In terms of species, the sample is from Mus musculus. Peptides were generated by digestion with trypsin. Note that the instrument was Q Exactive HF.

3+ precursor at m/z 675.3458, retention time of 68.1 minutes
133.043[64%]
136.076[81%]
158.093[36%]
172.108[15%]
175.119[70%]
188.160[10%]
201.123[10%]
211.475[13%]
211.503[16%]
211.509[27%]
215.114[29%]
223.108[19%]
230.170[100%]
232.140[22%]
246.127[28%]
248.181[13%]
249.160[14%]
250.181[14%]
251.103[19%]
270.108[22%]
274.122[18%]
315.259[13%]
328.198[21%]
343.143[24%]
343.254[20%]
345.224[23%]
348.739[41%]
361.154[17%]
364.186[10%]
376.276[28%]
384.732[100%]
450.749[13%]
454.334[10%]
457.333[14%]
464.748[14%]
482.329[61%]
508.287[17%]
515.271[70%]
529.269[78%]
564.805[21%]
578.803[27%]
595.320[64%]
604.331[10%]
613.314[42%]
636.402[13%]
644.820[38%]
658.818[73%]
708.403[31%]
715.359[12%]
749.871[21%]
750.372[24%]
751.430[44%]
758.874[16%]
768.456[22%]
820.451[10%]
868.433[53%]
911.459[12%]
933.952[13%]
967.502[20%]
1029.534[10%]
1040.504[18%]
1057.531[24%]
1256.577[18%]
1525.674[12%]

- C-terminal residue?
  R (arginine).

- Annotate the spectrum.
  230.17 (intact tag), 384.73 (b(5)++), 136.08 (immonium Y), 529.27 (b(7)++), 658.82 (b(9)++), 175.12 (y(1)), 133.04 (immonium C(cam)), 595.32 (y(5)), 482.33 (b(2)-NH3), 868.43 (y(7)), 751.43 (b(5)-NH3), 158.09 (y(1)-NH3), 708.40 (y(6)), 215.11 (y(2)-NH3), 246.13 (int C[+57.0215]I-CO), 578.80 (b(8)++), 343.14 (int C[+57.0215]IS-H2O), 1057.53 (b(7)), 750.37 (b(11)-H2O++ 13C), 345.22 (y(3)), 270.11 (int PGD), 768.46 (b(5)), 232.14 (y(2)), 328.20 (y(3)-NH3), 749.87 (b(11)-H2O++), 343.25 (b(1)), 967.50 (y(8)), 251.10 (int SY), 223.11 (int SY-CO), 274.12 (int C[+57.0215]I), 1256.58 (y(10)), 1040.50 (b(7)-NH3), 508.29 (y(4)), 361.15 (int C[+57.0215]IS), 758.87 (b(11)++), 250.18 (b(2)++), 464.75 (b(6)++), 636.40 (b(4)-NH3), 315.26 (a(1)), 911.46 (b(6)-NH3), 715.36 (b(10)++), 1525.67 (y(13)), 201.12 (int IS), 364.19 (int ISY), 1029.53 (a(7))

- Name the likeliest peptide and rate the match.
  * [+229.1629]-LRPGDC[+57.0215]EVC[+57.0215]ISYLGR (prob. 99%)

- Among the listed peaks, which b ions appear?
  b1, b2, b5, b6, b7, b8, b9, b10 and b11.

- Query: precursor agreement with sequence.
  Referenced to the computed m/z of 675.3467, the error is -1.3 ppm.

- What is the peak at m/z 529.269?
  m/z 529.269 is b(7)++: the first 7 residues (LRPGDCE), charge 2+.

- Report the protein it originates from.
  Mesencephalic astrocyte-derived neurotrophic factor (Manf, Q9CXI5), residues 22 to 36.